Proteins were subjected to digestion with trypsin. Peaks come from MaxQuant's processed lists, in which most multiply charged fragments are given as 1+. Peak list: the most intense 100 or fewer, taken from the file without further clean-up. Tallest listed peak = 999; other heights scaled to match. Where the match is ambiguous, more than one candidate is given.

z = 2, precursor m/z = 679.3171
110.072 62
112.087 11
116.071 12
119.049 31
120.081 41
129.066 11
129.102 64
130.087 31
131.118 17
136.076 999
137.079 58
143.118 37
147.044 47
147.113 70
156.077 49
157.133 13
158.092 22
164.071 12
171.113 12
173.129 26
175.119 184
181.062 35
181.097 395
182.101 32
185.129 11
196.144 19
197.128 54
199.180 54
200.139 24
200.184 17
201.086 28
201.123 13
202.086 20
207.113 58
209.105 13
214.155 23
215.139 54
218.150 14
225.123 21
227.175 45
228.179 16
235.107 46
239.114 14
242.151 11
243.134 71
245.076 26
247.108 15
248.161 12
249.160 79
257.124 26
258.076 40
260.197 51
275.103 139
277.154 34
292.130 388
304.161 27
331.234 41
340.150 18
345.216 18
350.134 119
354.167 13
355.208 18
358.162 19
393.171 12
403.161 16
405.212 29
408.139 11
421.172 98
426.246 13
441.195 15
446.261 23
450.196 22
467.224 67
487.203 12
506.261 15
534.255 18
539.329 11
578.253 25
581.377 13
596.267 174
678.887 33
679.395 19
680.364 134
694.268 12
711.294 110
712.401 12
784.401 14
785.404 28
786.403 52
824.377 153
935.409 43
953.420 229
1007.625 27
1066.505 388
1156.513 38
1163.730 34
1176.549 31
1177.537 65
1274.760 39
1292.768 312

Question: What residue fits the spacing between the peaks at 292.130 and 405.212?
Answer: The step is 113.082; leucine or isoleucine (L/I) has residue mass 113.084 and matches it.

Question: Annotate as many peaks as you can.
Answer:
112.087,immonium R-NH3
136.076,immonium Y
137.079,immonium Y iso1
158.092,y1-NH3
175.119,y1
214.155,int. QI-CO
215.139,int. IE-CO
225.123,int. IE-H2O
242.151,int. QI
243.134,int. IE
245.076,int. DE
275.103,b2-NH3
292.130,b2
304.161,y2
340.150,int. EID-H2O
358.162,int. EID
405.212,b3
408.139,int. DEY
450.196,y3-NH3
467.224,y3
487.203,int. EIDE
506.261,a4
534.255,b4
578.253,y4-H2O
596.267,y4
694.268,y5-NH3
711.294,y5
824.377,y6
935.409,y7-H2O
953.420,y7
1066.505,y8
1176.549,y9-H2O
1177.537,y9-NH3

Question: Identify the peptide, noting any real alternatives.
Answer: YQIEIDEYER, 0.99

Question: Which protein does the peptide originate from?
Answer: Protein FAM177A1 (LOC118267554, A0A2H1VP35, Spodoptera frugiperda), residues 89 to 98.

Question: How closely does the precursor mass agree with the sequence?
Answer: The m/z calculates to 679.3172, so the error is -0.1 ppm.

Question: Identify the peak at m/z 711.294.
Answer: The ion y5 gives the peak at m/z 711.294; it corresponds to the last 5 residues (DEYER), charge 1+.